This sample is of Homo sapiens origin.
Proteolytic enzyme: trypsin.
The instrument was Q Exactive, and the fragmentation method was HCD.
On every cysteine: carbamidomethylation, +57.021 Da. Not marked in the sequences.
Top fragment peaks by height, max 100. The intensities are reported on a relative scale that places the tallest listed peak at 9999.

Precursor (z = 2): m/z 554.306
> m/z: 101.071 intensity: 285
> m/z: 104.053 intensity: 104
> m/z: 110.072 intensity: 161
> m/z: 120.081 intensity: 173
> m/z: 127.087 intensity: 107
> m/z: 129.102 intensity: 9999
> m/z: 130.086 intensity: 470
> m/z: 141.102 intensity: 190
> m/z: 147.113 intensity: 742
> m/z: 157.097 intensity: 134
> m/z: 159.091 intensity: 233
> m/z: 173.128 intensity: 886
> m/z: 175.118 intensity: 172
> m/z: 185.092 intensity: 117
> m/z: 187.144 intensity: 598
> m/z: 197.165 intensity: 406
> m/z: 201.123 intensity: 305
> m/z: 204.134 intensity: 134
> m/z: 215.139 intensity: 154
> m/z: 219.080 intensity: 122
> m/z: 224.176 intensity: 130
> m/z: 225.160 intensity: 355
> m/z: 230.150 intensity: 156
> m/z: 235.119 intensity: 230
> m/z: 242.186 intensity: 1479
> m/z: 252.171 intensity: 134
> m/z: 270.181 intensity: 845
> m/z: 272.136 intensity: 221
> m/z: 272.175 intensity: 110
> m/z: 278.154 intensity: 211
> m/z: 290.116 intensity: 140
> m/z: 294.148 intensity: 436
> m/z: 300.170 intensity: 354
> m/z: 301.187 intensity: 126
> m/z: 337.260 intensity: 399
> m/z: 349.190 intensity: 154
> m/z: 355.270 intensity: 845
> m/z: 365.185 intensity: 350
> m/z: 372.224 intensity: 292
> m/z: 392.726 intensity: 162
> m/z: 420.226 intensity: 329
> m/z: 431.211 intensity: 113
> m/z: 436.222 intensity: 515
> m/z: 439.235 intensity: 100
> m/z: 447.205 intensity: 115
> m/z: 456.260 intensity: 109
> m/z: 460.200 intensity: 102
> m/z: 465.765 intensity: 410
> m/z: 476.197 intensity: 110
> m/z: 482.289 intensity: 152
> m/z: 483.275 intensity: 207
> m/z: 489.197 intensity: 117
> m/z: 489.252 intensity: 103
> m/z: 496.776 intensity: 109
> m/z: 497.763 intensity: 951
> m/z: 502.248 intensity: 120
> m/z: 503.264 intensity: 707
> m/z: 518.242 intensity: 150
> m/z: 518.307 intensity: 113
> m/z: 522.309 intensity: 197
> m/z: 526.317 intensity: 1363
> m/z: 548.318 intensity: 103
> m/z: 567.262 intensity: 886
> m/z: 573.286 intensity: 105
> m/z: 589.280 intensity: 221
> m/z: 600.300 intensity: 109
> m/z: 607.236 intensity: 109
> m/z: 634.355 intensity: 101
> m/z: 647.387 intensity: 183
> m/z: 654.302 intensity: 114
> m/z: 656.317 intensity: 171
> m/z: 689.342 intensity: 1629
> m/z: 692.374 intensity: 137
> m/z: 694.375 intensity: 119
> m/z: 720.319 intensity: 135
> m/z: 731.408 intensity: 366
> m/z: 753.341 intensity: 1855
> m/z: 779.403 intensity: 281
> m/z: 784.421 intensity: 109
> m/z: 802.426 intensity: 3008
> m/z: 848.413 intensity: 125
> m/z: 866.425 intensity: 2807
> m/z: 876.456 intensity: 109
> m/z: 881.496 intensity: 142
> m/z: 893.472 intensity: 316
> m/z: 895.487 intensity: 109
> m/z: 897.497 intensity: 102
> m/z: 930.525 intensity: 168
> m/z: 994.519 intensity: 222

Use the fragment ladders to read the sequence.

The precursor m/z of 554.306 at charge 2+ translates to a neutral mass of 1106.597 Da.

Reading the y ions from the C-terminus, with water plus a proton (19.018) as the start:
y1 147.113: +128.095 = K
y2 294.148: +147.035 = M(+15.99)
y3 365.185: +71.037 = A
y4 436.222: +71.037 = A
y5 567.262: +131.040 = M
y6 753.341: +186.079 = W
y7 866.425: +113.084 = L/I
y8 994.519: +128.094 = K
The whole peptide (MH+) lies 113.09 above the last y ion, matching L/I

Start at 1.007 (a proton) and follow the b series from the N-terminus:
b2 242.186: +241.179 = possibly K + L/I (order not shown)
b3 355.270: +113.084 = L/I

Calculated mass 1106.598 Da; matched peptide LKLWMAAM[Oxidation]K. These steps cannot tell L from I.

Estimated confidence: 0.90
Other candidates: LKLWM[Oxidation]AAMK (prob. 0.10)
Peak identities for the first candidate: {"y1 +K": 147.113, "y2 +M[Oxidation]": 294.148, "y3 +A": 365.185, "y4 +A": 436.222, "y5 +M": 567.262, "y6 +W": 753.341, "y7 +L": 866.425, "y8 +K": 994.519, "y8²⁺": 497.763, "b2 +LK": 242.186, "b3 +L": 355.270, "y1-H2O": 129.102, "y1-NH3": 130.086, "y2-CH4SO": 230.150, "y3-CH4SO": 301.187, "y4-CH4SO": 372.224, "y5-CH4SO": 503.264, "y6-CH4SO": 689.342, "y7-CH4SO": 802.426, "y8-CH4SO": 930.525, "y8-CH4SO²⁺": 465.765, "y8-NH3²⁺": 489.252, "b2-H2O": 224.176, "b2-NH3": 225.160, "b3-H2O": 337.260, "b8-CH4SO": 897.497, "precursor-CH4SO²⁺": 522.309, "internal AAM[Oxidation]": 290.116, "internal LWM": 431.211, "internal WMAA": 460.200, "internal LWMA": 502.248, "Imm-M": 104.053, "Imm-W": 159.091}